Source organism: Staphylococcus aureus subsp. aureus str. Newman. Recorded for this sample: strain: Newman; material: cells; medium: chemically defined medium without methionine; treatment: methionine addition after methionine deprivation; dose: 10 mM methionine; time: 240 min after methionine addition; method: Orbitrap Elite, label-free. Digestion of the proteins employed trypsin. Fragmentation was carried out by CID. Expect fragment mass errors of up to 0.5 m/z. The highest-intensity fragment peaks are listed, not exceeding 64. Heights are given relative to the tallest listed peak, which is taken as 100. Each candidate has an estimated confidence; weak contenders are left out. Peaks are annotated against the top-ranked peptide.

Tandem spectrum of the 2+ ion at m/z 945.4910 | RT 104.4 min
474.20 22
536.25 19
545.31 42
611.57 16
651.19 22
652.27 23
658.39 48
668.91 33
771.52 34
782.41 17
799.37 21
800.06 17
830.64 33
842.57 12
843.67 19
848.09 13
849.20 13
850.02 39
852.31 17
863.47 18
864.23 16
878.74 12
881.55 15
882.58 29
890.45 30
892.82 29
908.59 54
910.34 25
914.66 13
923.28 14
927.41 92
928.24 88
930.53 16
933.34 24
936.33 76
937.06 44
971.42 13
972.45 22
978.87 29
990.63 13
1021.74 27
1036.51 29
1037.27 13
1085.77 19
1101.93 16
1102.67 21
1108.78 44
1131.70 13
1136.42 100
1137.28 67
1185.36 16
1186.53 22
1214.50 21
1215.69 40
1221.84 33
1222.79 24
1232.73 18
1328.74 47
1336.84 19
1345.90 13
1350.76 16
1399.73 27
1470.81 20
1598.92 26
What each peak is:
- 474.20: y4+
- 545.31: y5+ +A
- 658.39: y6+ +I
- 771.52: y7+ +I
- 908.59: y8+ +H
- 1021.74: y9+ +L
- 1108.78: y10+ +S
- 1221.84: y11+ +L
- 611.57: y11++
- 1336.84: y12+ +D
- 668.91: y12++
- 1598.92: y14+ +FD
- 881.55: y15++ +Y
- 782.41: b6+
- 1232.73: b10+
- 536.25: b4-H2O+
- 652.27: b5-NH3+
- 852.31: b7-NH3+
- 1328.74: b11-NH3+
- 1399.73: b12-NH3+
- 1470.81: b13-NH3+
- 936.33: p-H2O++
- 1222.79: y11+ isotope
Rank 1: QYFDDLSLHIIAAQQK
Confidence: confident
Elemental formula: C86H132N22O26
Share of listed intensity explained: 38%
Bond coverage: 11 of 15
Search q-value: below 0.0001
Organism: Staphylococcus aureus
Order not fixed by the main ion series: F3-D4, A13-K16